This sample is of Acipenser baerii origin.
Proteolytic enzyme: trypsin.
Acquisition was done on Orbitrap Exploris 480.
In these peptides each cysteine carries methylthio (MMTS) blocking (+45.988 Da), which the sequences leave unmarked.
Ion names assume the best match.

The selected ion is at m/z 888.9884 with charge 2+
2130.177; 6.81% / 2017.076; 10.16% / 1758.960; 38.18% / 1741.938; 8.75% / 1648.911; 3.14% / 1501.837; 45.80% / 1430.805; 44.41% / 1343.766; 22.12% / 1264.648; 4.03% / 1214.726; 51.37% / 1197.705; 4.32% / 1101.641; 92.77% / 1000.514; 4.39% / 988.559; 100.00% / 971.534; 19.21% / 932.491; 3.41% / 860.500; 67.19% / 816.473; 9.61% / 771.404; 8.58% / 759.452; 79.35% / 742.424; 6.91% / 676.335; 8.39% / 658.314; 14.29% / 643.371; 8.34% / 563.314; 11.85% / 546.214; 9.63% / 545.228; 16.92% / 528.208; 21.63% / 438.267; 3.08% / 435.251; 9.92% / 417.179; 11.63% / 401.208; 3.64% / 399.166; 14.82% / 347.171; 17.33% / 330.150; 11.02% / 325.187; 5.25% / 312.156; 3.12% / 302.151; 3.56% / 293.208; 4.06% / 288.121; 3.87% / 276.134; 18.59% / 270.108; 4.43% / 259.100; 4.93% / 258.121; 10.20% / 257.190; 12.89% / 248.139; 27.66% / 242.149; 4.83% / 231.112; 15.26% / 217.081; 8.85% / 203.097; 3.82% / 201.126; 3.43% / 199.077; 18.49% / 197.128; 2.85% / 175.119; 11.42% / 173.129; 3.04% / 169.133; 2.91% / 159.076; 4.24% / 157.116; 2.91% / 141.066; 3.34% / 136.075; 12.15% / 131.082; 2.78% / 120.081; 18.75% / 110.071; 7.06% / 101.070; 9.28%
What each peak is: {"y1": 175.119, "y6": 759.452, "y7": 860.500, "y8": 988.559, "y9": 1101.641, "y10": 1214.726, "y11": 1343.766, "y12": 1430.805, "y13": 1501.837, "y14": 1648.911, "b2": 276.134, "b3": 347.171, "b6": 676.335, "y6-NH3": 742.424, "y8-NH3": 971.534, "y10-NH3": 1197.705, "b2-H2O": 258.121, "b4-NH3": 417.179, "b5-NH3": 546.214, "b6-H2O": 658.314, "b7-H2O": 771.404, "b9-H2O": 1000.514, "a1": 101.070, "a2": 248.139, "internal AS-CO": 131.082, "internal AS-H2O": 141.066, "internal AS": 159.076, "internal PV-CO": 169.133, "internal PV": 197.128, "internal SE": 217.081, "internal LQ": 242.149, "internal ASE-H2O": 270.108, "internal ASE": 288.121, "internal PVQ": 325.187, "imm F": 120.081}
Potential peptides:
1) QFASELLQTPVQLFR [99%]
Mods: none
Chemical formula: C82H129N21O23
Monoisotopic mass: 1775.9570 Da
Mass error: +2.9 ppm
Bonds covered: 10 of 14
Observed mass: 1775.962 Da
Termini: one end was not made by the enzyme
Order not fixed by the main ion series: P10-F14